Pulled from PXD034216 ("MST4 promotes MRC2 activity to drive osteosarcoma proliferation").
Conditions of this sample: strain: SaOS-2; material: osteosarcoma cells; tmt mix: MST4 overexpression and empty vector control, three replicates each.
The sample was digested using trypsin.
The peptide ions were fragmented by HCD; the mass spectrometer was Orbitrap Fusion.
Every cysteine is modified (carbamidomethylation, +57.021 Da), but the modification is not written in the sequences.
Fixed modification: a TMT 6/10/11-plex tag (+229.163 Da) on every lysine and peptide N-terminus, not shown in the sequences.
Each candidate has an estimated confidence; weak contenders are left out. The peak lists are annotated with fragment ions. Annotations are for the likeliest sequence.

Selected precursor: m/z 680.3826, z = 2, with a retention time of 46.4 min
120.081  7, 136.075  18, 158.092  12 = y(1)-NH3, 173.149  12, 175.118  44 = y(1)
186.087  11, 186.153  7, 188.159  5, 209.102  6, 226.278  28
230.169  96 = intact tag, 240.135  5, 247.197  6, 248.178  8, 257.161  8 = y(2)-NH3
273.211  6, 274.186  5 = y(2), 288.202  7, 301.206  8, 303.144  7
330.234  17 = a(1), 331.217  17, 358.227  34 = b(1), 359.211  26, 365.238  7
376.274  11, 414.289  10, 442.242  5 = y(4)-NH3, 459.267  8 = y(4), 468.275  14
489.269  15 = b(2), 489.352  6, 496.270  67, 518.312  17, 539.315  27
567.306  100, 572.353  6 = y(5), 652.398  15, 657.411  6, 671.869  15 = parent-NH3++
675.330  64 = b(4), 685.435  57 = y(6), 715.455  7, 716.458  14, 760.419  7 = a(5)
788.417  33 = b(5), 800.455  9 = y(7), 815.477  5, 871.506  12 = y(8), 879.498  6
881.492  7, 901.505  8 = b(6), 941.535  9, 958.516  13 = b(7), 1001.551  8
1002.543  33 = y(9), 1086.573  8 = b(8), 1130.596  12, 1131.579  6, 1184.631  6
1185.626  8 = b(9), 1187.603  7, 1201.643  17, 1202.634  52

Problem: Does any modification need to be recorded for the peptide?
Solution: No, nothing to report.

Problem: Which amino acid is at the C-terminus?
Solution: That is arginine (R).

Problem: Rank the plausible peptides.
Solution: QMADILGQVR
Confidence in the match: 99%
Close rivals: nothing close

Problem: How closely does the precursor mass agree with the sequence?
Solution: Theoretical m/z 680.3844; mass error -2.7 ppm.

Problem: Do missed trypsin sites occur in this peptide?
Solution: Missed cleavages: none.